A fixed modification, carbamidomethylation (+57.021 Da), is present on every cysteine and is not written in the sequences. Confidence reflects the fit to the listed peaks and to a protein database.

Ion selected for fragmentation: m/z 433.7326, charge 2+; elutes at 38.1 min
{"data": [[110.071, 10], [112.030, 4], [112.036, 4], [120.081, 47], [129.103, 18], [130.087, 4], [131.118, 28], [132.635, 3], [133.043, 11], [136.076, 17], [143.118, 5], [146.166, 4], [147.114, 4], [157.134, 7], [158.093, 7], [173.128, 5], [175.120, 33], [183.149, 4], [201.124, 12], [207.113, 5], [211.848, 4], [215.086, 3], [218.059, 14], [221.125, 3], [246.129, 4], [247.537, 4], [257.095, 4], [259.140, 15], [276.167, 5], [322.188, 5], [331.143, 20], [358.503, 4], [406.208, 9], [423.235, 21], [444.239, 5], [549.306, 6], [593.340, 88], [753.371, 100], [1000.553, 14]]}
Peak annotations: 175.120 is y1 +R; 276.167 is y2 +T; 423.235 is y3 +F; 593.340 is y5 +GL; 753.371 is y6 +C; 331.143 is b3 +ICG; 158.093 is y1-17; 259.140 is y2-17; 406.208 is y3-17; 246.129 is a2; 218.059 is int CG; 120.081 is imm. F; 133.043 is imm. C(cam)
Peptide matches:
1. ICGLFTR: high
Calculated mass: 865.4480 Da | Intensity explained: 67% | Bonds covered: 6 of 6 | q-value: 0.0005 | From protein: Polyprenyl synthetase (TPE_1866, S5ZVL3) | Location: 274-280 | Measured neutral mass: 865.451 Da

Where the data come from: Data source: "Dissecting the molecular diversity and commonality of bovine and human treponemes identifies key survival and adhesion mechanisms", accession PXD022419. The sample: organism: Treponema pedis; material: cell pellet. Proteolysis: trypsin. Mass spectrometer: Q Exactive.